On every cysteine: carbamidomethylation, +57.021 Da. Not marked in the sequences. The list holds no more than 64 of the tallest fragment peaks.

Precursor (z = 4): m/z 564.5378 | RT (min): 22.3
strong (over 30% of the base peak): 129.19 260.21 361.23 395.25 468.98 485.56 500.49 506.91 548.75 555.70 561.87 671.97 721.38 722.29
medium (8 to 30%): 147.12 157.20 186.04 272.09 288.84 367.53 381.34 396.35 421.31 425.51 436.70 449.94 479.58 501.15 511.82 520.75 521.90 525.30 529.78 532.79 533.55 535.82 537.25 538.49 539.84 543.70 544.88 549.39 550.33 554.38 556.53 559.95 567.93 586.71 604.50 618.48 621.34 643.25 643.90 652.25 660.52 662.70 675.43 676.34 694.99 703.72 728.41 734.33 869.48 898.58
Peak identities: 147.12 y1 +K, 537.25 y5, 721.38 y7 +PS, 361.23 y7^2, 660.52 y13^2, 652.25 b6, 395.25 b7^2 +H, 468.98 b8^2 +M(+15.99), 561.87 b10^2 +GE, 618.48 b11^2 +L, 675.43 b12^2 +N, 129.19 a1 or y1-H2O, 722.29 y7 iso1
Ranking:
1) RPVIEGHM(+15.99)GELNGKPSTMTGK (prob. 99%)
Molecular formula: C94H159N29O31S2 | Theoretical neutral mass: 2254.1198 Da | Precursor mass error: +1.0 ppm | Cleavages seen: 9 of 20 | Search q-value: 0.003 | Precursor neutral mass: 2254.122 Da | Residues whose order the peaks leave open: R1-G6, G9-E10, G13-K14, P15-S16, T17-G20

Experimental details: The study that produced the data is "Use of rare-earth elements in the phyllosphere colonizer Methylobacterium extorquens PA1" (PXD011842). The sample was sourced from Methylorubrum extorquens PA1. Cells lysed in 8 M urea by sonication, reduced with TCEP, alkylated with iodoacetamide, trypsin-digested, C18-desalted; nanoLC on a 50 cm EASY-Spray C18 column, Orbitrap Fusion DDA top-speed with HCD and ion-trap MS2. Digest: trypsin. Mass spectrometer Orbitrap Fusion, fragmentation HCD. The fragment scans are low resolution (about ±0.5 m/z).